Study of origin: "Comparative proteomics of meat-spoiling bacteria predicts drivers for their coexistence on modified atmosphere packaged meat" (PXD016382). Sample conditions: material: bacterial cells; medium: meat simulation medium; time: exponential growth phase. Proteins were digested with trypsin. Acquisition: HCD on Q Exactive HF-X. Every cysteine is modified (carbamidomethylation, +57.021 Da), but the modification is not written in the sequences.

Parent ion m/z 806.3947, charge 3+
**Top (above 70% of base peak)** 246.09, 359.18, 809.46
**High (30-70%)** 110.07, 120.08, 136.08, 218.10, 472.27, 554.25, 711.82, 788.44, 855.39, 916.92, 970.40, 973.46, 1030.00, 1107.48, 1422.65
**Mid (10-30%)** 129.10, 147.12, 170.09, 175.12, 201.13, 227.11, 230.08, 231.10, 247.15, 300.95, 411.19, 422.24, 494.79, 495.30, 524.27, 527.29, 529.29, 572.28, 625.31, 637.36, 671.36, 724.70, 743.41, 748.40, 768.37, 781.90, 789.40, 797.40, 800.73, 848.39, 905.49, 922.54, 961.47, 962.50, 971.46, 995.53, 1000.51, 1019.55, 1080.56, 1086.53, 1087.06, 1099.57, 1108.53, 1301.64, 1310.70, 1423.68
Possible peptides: {"NMIILHCLPAFHDTETEYGR": "high"}
Modifications: only the fixed ones
Calculated monoisotopic mass: 2416.1304 Da
Bond coverage: 11 of 19
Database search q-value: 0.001
Protein match: Ornithine carbamoyltransferase (argF, A0AAW9K323)
Protein positions: 267-286
Termini: one end was not made by the enzyme
Stretches of unproven order: N1-M2, P9-F11, H12-D13, T14-E15, T16-G19
Identified fragments: Imm-H = 110.07 | Imm-F = 120.08 | Imm-Y = 136.08 | y1 = 175.12 | a2 = 218.10 | internal-TE = 231.10 | b2 = 246.09 | b3 = 359.18 | b4 = 472.27 | internal-ILHC = 524.27 | y9^2 = 554.25 | y5 = 625.31 | y12^2 = 711.82 | y18^3 = 724.70 | y13^2 = 768.37 | b13^2 = 781.90 | precursor-17^3 = 800.73 | y14^2 = 848.39 | y7 = 855.39 | y15^2 = 916.92 | y16^2 = 973.46 | b8 = 995.53 | y17^2 = 1030.00 | y18^2 = 1086.53 | y9 = 1107.48 | b11 = 1310.70 | y12 = 1422.65